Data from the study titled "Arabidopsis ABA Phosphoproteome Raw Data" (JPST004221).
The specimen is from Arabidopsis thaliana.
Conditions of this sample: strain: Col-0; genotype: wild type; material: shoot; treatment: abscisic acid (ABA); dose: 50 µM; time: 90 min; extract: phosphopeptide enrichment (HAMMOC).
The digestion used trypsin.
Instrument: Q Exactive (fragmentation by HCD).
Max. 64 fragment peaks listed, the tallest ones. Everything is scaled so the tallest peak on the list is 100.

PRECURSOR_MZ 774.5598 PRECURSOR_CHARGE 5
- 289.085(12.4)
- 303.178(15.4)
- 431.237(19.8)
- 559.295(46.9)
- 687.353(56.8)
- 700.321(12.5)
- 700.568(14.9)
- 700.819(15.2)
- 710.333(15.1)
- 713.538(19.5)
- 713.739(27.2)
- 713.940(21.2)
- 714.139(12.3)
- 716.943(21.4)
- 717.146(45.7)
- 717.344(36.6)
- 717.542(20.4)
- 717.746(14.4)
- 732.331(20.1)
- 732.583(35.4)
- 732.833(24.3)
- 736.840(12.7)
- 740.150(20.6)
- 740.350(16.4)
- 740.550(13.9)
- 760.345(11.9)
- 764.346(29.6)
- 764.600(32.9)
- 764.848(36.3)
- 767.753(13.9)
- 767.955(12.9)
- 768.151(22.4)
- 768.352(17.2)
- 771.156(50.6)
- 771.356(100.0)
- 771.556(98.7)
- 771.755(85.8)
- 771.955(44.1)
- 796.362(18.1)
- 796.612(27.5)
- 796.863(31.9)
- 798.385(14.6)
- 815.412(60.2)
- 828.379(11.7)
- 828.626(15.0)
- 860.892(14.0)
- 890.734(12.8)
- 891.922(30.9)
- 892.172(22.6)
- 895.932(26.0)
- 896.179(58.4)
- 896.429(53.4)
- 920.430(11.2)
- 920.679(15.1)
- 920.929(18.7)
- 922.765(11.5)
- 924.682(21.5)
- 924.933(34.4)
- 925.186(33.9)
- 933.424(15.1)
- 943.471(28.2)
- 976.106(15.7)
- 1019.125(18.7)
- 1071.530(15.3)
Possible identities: {"[Acetyl]-MDPNESHHHHQQQQLHHLHQQQQQQQQQQR": 0.90}
Modified residues: acetylation on the N-terminus | Error: +0.5 ppm | Intensity explained: 44% | Cleavages seen: 9 of 29 | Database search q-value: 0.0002 | Measured neutral mass: 3867.763 Da | Order not fixed by the main ion series: M1-D2, P3-Q21, Q29-R30
Fragment assignments:
- 289.085(12.4) b2
- 303.178(15.4) y2
- 431.237(19.8) y3
- 559.295(46.9) y4
- 687.353(56.8) y5
- 700.321(12.5) unknown
- 700.568(14.9) unknown
- 700.819(15.2) unknown
- 710.333(15.1) unknown
- 713.538(19.5) unknown
- 713.739(27.2) unknown
- 713.940(21.2) unknown
- 714.139(12.3) unknown
- 716.943(21.4) y28^5+
- 717.146(45.7) y28^5+ 13C
- 717.344(36.6) y28^5+ 13C2
- 717.542(20.4) y28^5+ 13C3
- 717.746(14.4) unknown
- 732.331(20.1) unknown
- 732.583(35.4) unknown
- 732.833(24.3) unknown
- 736.840(12.7) unknown
- 740.150(20.6) unknown
- 740.350(16.4) unknown
- 740.550(13.9) unknown
- 760.345(11.9) unknown
- 764.346(29.6) unknown
- 764.600(32.9) unknown
- 764.848(36.3) unknown
- 767.753(13.9) unknown
- 767.955(12.9) unknown
- 768.151(22.4) unknown
- 768.352(17.2) unknown
- 771.156(50.6) p-17^5+
- 771.356(100.0) p-17^5+ 13C
- 771.556(98.7) p-17^5+ 13C2
- 771.755(85.8) p-17^5+ 13C3
- 771.955(44.1) unknown
- 796.362(18.1) unknown
- 796.612(27.5) unknown
- 796.863(31.9) unknown
- 798.385(14.6) y6-17
- 815.412(60.2) y6
- 828.379(11.7) unknown
- 828.626(15.0) unknown
- 860.892(14.0) unknown
- 890.734(12.8) b21^3+
- 891.922(30.9) unknown
- 892.172(22.6) unknown
- 895.932(26.0) unknown
- 896.179(58.4) unknown
- 896.429(53.4) unknown
- 920.430(11.2) unknown
- 920.679(15.1) unknown
- 920.929(18.7) unknown
- 922.765(11.5) unknown
- 924.682(21.5) unknown
- 924.933(34.4) unknown
- 925.186(33.9) unknown
- 933.424(15.1) b22^3+
- 943.471(28.2) y7
- 976.106(15.7) b23^3+
- 1019.125(18.7) unknown
- 1071.530(15.3) y8